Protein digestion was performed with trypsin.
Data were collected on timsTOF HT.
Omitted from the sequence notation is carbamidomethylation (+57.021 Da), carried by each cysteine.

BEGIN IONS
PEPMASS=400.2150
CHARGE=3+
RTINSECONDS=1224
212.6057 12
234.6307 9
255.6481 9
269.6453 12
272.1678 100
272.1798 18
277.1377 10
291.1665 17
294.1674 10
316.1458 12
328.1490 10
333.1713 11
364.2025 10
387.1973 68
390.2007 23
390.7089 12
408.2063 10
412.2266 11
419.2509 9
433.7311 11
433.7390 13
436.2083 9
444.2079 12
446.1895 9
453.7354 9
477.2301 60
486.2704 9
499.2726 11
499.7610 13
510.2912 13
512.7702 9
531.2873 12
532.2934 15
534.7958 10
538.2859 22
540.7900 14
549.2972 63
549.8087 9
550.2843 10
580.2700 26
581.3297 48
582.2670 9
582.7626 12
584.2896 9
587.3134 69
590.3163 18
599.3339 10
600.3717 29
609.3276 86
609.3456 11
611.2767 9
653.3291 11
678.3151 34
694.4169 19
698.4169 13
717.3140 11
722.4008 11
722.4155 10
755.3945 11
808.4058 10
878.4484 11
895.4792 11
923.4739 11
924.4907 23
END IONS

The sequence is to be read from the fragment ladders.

With m/z 400.2150 and charge 3+, the precursor has a neutral mass of 1197.623 Da.

From the C-terminus, the y series, with water plus one proton (19.018) as its origin:
y ion 333.1713: +314.1535 = possibly Q + W
y ion 390.2007: +57.0294 = G
y ion 477.2301: +87.0294 = S
y ion 590.3163: +113.0862 = L/I
y ion 808.4058: +218.0895 = possibly A + F, or A + M(+15.99), or M + S
Taking the last y ion from MH+ leaves 390.22 = a gap, not read here

The b series is read from the N-terminus and starts from a proton (1.007):
b2 294.1674: +293.1601 = possibly H + R
b4 538.2859: +244.1185 = possibly F + P, or L/I + M
b5 609.3276: +71.0417 = A
b6 722.4155: +113.0879 = L/I
b ion 923.4739: +201.0584 = possibly N + S
MH+ less water exceeds the last b ion by 257.15, corresponding to possibly E + K, or R + T

Joining the ladders at b 294.1674 and y 808.4058: 97.06 = P
Joining the ladders at b 538.2859 and y 808.4058: 147.05 = F
Joining the ladders at b 923.4739 and y 333.1713: 57.01 = G

That gives [gap 293.1601]PFALSGG[gap 257.15]; these steps do not settle the rest. Each L may be isoleucine.

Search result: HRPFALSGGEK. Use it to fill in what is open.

HR weighs 293.160, for the gap of 293.1601.
EK weighs 257.138, for the gap of 257.15.
The peptide's calculated mass is 1197.625 Da.

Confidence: 99%
Fragment annotation:
- b(4)^2, 269.6453
- b(2)-NH3, 277.1377
- b(2), 294.1674
- y(3)-NH3, 316.1458
- y(3), 333.1713
- y(4), 390.2007
- b(8)^2, 433.7390
- b(9)-NH3^2, 453.7354
- y(5), 477.2301
- a(4), 510.2912
- y(10)^2, 531.2873
- b(4), 538.2859
- a(5), 581.3297
- y(6), 590.3163
- b(5), 609.3276
- a(6), 694.4169
- b(6), 722.4155
- y(8), 808.4058
- b(9), 923.4739